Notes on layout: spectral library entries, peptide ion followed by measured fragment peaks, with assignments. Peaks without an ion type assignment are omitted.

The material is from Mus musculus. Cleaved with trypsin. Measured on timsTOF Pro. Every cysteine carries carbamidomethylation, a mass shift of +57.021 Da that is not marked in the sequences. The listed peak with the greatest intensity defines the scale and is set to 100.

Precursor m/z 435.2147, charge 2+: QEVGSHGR
-----
> <p m="612.320" h="100.0"/> [y6]
> <p m="513.253" h="83.3"/> [y5]
> <p m="741.365" h="35.6"/> [y7]
> <p m="456.233" h="17.5"/> [y4]
> <p m="723.355" h="15.0"/> [y7-H2O]
> <p m="369.201" h="11.3"/> [y3]
> <p m="677.302" h="8.2"/> [b7-H2O]
> <p m="496.224" h="6.8"/> [y5-NH3]
> <p m="352.169" h="4.3"/> [y3-NH3]
-----
Assignment confidence: 99%

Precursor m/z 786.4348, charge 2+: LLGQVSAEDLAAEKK
-----
> <p m="1571.862" h="100.0"/> [precursor]
> <p m="1345.685" h="18.8"/> [y13]
> <p m="1061.545" h="14.5"/> [y10]
> <p m="1458.782" h="7.0"/> [y14]
> <p m="974.516" h="4.8"/> [y9]
> <p m="903.474" h="4.1"/> [y8]
> <p m="412.255" h="4.1"/> [b4]
> <p m="511.323" h="3.3"/> [b5]
> <p m="1160.616" h="3.1"/> [y11]
> <p m="1270.666" h="2.8"/> [y12-H2O]
> <p m="659.405" h="2.4"/> [y6]
> <p m="483.329" h="2.1"/> [a5]
> <p m="546.324" h="1.6"/> [y5]
> <p m="774.429" h="1.4"/> [y7]
> <p m="475.285" h="1.3"/> [y4]
> <p m="299.172" h="1.2"/> [internal LGQ]
> <p m="494.300" h="1.2"/> [b5-NH3]
-----
Assignment confidence: 99%